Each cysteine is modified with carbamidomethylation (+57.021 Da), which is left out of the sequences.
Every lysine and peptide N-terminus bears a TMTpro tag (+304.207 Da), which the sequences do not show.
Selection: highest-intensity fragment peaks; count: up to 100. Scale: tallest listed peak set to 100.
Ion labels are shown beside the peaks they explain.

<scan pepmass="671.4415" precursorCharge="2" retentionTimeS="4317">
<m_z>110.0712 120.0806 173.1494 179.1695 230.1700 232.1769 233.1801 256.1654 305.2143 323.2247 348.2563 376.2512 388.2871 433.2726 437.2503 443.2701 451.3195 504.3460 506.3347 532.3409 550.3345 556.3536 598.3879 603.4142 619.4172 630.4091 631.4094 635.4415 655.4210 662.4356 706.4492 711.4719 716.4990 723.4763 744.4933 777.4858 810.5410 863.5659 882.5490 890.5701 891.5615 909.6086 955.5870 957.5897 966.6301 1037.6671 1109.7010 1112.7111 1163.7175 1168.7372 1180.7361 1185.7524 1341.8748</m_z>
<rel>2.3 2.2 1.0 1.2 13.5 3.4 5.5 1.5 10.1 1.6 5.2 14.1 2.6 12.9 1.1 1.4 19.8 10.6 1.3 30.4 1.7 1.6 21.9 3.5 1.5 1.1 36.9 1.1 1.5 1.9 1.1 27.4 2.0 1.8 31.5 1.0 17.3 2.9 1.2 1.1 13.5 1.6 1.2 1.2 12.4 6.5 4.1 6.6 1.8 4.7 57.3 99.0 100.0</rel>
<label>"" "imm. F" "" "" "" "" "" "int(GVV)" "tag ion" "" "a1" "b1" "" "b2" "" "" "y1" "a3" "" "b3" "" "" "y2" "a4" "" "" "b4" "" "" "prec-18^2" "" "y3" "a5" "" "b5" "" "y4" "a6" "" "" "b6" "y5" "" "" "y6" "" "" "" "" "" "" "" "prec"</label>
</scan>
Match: AGVVLFK, 0.99
Mods: only the fixed ones
Chemical formula: C52[13C]14H110N10[15N]4O14
Stretches of unproven order: none

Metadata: Origin (species): Rattus norvegicus. The sample was digested using trypsin. The experiment used Q Exactive HF as its mass spectrometer.